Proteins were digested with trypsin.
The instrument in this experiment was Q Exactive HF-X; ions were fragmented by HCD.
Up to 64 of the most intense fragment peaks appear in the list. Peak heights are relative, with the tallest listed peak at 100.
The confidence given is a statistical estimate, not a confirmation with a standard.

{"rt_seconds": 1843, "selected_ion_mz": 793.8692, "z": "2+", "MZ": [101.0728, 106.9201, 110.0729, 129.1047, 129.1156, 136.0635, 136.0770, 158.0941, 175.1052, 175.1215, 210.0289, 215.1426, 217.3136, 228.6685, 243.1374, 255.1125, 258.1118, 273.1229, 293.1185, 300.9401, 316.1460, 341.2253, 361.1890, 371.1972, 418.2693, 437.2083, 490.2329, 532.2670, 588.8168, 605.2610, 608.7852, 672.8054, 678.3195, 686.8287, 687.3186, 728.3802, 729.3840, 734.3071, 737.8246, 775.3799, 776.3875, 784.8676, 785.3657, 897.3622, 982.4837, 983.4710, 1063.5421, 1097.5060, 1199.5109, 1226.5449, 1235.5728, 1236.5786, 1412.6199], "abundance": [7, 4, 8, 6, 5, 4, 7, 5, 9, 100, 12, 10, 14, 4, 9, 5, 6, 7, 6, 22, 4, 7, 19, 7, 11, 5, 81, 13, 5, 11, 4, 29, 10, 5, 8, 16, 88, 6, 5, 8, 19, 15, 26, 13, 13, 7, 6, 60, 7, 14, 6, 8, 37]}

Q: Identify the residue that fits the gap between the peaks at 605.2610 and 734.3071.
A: The spacing of 129.0461 matches glutamate (E), whose residue mass is 129.0426.

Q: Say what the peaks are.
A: 175.1215 -> y1+ | 361.1890 -> y3+ | 490.2329 -> y4+ | 605.2610 -> y5+ | 734.3071 -> y6+ | 897.3622 -> y7+ | 672.8054 -> y10++ | 243.1374 -> b2+ | 371.1972 -> b3+ | 982.4837 -> b7+ | 1097.5060 -> b8+ | 1226.5449 -> b9+ | 1412.6199 -> b11+ | 158.0941 -> y1-NH3+ | 273.1229 -> y2-NH3+ | 1199.5109 -> y9-NH3+ | 215.1426 -> a2+ | 784.8676 -> precursor-H2O++ | 258.1118 -> internal EQ | 293.1185 -> internal YE | 101.0728 -> immonium Q | 129.1156 -> immonium R | 136.0770 -> immonium Y | 785.3657 -> precursor-H2O++ M+1

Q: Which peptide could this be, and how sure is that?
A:
- IEQYRYEDEADR, 99%

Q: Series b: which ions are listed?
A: b2, b3, b7, b8, b9 and b11.